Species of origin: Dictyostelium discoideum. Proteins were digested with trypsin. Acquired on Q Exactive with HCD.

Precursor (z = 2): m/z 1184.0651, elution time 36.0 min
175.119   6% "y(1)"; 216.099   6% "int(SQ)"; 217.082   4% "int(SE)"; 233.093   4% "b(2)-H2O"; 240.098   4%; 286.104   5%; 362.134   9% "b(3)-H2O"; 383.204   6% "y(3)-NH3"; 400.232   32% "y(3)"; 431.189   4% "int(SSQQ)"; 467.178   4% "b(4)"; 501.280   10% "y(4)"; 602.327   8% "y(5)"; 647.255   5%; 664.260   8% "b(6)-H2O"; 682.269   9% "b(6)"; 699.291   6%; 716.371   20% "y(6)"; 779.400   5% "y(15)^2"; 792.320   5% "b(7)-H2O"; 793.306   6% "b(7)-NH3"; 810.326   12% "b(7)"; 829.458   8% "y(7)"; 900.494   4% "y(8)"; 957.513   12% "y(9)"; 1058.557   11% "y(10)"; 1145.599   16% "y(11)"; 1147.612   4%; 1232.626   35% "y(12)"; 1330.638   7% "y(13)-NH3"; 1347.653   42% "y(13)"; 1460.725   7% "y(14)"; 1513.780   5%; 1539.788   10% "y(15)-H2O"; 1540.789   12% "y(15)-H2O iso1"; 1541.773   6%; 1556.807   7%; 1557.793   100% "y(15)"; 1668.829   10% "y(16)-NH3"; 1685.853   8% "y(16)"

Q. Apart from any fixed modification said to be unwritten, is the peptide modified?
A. Yes, as follows: deamidation on N10.

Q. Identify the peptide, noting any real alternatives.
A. YSESSQQPLN[Deamidated]SSTGAINTTPQR (prob. 0.99)

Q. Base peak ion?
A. At m/z 1557.793 the ion is y(15), which denotes the last 15 residues (PLNSSTGAINTTPQR), charge 1+.

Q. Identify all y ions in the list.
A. y1, y3, y4, y5, y6, y7, y8, y9, y10, y11, y12, y13, y14, y15 and y16.

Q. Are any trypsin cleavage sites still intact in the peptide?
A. No missed sites.